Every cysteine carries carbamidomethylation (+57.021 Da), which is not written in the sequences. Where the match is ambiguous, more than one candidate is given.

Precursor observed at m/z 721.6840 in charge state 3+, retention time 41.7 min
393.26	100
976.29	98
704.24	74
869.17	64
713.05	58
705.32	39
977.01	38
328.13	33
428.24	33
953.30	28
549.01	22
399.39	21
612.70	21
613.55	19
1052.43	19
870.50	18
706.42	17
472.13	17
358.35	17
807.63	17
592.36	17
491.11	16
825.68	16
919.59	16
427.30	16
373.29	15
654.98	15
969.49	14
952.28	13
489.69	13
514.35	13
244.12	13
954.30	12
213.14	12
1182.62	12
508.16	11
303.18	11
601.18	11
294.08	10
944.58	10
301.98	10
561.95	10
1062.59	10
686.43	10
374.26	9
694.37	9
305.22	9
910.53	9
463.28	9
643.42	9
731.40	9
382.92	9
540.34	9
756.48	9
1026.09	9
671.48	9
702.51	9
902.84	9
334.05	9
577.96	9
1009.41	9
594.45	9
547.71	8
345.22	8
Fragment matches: 594.45 y5, 704.24 y12++, 508.16 y13+++, 825.68 y14++, 869.17 y15++, 976.29 y17++, 213.14 b2, 328.13 b3, 427.30 b4, 514.35 b5, 969.49 b9, 944.58 b17++, 612.70 b11++ or y16+++
Peptide matches:
  LVDVSQDVIVRDDDCGTTR	99%
Formula: C87H147N27O35S
Explained intensity: 32%
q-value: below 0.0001
From protein: DNA-directed RNA polymerase subunit beta' (rpoC, A0A9X5LVD1)
Position in protein: 859-877
Species: Cutibacterium granulosum
Precursor neutral mass: 2162.030 Da
Residues whose order the peaks leave open: L1-V2, V8-I9, V10-D14, C15-T17, T18-R19

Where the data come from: The specimen is from Cutibacterium granulosum DSM 20700. The proteins were cleaved with trypsin. Setup: Orbitrap Fusion Lumos, CID. Expect fragment mass errors of up to 0.5 m/z.